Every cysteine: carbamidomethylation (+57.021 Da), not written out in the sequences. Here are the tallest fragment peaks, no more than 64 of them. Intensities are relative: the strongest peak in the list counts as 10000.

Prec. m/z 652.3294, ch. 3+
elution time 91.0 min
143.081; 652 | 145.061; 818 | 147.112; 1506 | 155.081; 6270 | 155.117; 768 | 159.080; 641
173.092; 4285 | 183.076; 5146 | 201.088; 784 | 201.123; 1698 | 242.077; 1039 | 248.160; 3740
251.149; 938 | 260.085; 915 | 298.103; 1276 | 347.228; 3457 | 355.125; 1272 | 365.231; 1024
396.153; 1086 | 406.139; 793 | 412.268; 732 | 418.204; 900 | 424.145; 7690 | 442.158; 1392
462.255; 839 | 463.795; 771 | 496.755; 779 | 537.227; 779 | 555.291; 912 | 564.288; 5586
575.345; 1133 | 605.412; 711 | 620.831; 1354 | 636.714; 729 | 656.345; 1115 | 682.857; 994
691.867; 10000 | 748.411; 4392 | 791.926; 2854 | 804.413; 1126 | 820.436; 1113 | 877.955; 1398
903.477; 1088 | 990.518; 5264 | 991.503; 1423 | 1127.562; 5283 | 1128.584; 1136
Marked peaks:
147.112  y(1)
248.160  y(2)
347.228  y(3)
462.255  y(4)
575.345  y(5)
804.413  y(7)
903.477  y(8)
990.518  y(9)
1127.562  y(10)
564.288  y(10)^2
620.831  y(11)^2
656.345  y(12)^2
691.867  y(13)^2
748.411  y(14)^2
791.926  y(15)^2
820.436  y(16)^2
877.955  y(17)^2
201.088  b(2)
555.291  y(10)-H2O^2
682.857  y(13)-H2O^2
183.076  b(2)-H2O
298.103  b(3)-H2O
355.125  b(4)-H2O
442.158  b(5)-H2O
173.092  a(2)
143.081  internal AA
145.061  internal GS
201.123  internal SI
251.149  internal LH
Rank 1: EADGSIAALHSVNDLDVTK, probability 99%
Modified residues: none; Precursor mass error: +1.0 ppm; Share of listed intensity explained: 72%; Backbone bonds with an ion: 16 of 18; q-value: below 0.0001; Protein match: Flagellin (hag, P02968); Position in protein: 183-201; Organism: Bacillus subtilis; Observed mass: 1953.966 Da

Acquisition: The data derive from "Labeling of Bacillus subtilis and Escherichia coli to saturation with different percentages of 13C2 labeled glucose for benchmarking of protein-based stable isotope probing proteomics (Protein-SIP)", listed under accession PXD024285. The study's record names Escherichia coli and Bacillus subtilis subsp. subtilis 6051-HGW. Sample conditions: strain: ATCC 6051; material: cells; medium: Bacillus minimal medium with glucose; treatment: glucose-2-13C labeling; dose: 0% 13C2 glucose (natural abundance). Digest: trypsin. The instrument was Q Exactive Plus, and the fragmentation method was HCD.